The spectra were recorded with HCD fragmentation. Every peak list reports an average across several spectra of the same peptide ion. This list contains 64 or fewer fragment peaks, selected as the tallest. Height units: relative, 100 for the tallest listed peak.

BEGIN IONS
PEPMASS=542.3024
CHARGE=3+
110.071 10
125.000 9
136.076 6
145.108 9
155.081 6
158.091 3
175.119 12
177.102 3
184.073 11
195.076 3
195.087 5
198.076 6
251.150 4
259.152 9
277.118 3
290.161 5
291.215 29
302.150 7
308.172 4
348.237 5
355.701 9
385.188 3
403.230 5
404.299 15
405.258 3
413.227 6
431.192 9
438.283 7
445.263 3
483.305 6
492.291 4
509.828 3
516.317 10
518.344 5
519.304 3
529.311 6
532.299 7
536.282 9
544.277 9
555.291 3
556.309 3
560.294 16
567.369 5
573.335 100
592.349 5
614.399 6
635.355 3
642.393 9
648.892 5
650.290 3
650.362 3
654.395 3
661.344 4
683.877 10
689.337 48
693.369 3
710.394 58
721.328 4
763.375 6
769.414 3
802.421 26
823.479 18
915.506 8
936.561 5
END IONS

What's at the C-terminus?
Arginine (R)

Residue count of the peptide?
It has 13 residues.

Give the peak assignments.
175.119: y1 +R
403.230: y3 +LD
516.317: y4 +L
573.335: y5 +G
710.394: y6 +H
355.701: y6++
823.479: y7 +I
936.561: y8 +I
635.355: y11++ +GFE
683.877: y12++ +P
259.152: b1 +(itraq4)-N
413.227: b3 +PG
560.294: b4 +F
689.337: b5 +E
802.421: b6 +I
915.506: b7 +I
555.291: b9++ +HG
158.091: y1-NH3
556.309: y5-NH3
693.369: y6-NH3
532.299: a4
661.344: a5
155.081: int. PG
195.087: int. HG
251.150: int. IH
277.118: int. FE
302.150: int. PGF
308.172: int. IHG
431.192: int. PGFE
544.277: int. PGFEI
110.071: imm(H)
145.108: tag ion

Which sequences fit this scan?
(itraq4)-NPGFEIIHGLLDR
Reliability: 0.99

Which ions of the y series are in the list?
y1, y3, y4, y5, y6, y7, y8, y11 and y12.

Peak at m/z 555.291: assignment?
What appears at m/z 555.291 is b9++, namely the first 9 residues (NPGFEIIHG), charge 2+.

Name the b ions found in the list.
b1, b3, b4, b5, b6, b7 and b9.